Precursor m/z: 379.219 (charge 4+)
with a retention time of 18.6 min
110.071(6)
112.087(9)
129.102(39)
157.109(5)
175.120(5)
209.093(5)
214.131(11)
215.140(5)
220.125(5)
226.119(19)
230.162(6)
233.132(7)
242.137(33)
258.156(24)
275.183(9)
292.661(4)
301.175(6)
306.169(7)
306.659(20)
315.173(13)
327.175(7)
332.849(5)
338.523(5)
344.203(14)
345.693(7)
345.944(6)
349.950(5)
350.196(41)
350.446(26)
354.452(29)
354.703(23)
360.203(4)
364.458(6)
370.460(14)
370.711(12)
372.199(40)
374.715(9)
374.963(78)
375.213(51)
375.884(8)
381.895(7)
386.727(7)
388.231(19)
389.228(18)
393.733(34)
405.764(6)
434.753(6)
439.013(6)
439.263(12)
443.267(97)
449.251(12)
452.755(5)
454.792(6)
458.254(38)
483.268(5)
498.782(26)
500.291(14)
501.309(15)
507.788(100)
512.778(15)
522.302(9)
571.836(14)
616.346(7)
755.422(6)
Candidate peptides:
  RTNKEIRDINRV | 0.99
Molecular formula: C62H112N24O20 | Share of listed intensity explained: 56% | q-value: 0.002 | Measured neutral mass: 1512.847 Da
Ion assignments:
110.071(6) unassigned
112.087(9) R-NH3 immonium
129.102(39) unassigned
157.109(5) unassigned
175.120(5) unassigned
209.093(5) unassigned
214.131(11) unassigned
215.140(5) unassigned
220.125(5) unassigned
226.119(19) unassigned
230.162(6) a_2
233.132(7) unassigned
242.137(33) b_4-NH3++
258.156(24) b_2
275.183(9) unassigned
292.661(4) unassigned
301.175(6) unassigned
306.169(7) b_5-H2O++
306.659(20) b_5-NH3++
315.173(13) b_5++
327.175(7) unassigned
332.849(5) unassigned
338.523(5) b_8+++
344.203(14) a_3
345.693(7) unassigned
345.944(6) unassigned
349.950(5) unassigned
350.196(41) unassigned
350.446(26) unassigned
354.452(29) unassigned
354.703(23) unassigned
360.203(4) unassigned
364.458(6) unassigned
370.460(14) unassigned
370.711(12) unassigned
372.199(40) b_3
374.715(9) precursor-H2O++++
374.963(78) precursor-NH3++++
375.213(51) precursor-NH3++++ isotope
375.884(8) unassigned
381.895(7) unassigned
386.727(7) y_6++
388.231(19) y_3
389.228(18) unassigned
393.733(34) unassigned
405.764(6) unassigned
434.753(6) y_7-NH3++
439.013(6) unassigned
439.263(12) unassigned
443.267(97) y_7++
449.251(12) unassigned
452.755(5) unassigned
454.792(6) unassigned
458.254(38) unassigned
483.268(5) b_4-NH3
498.782(26) y_8-H2O++
500.291(14) b_4
501.309(15) y_4
507.788(100) y_8++
512.778(15) unassigned
522.302(9) unassigned
571.836(14) y_9++
616.346(7) y_5
755.422(6) y_6-NH3

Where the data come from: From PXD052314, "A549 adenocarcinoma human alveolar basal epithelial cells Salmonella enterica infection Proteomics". The study covers Escherichia coli and Homo sapiens. Conditions of this sample: strain: A549; material: cells. Digestion: none; peptides measured without protease treatment. Which instrument and fragmentation? Orbitrap Exploris 480 and HCD.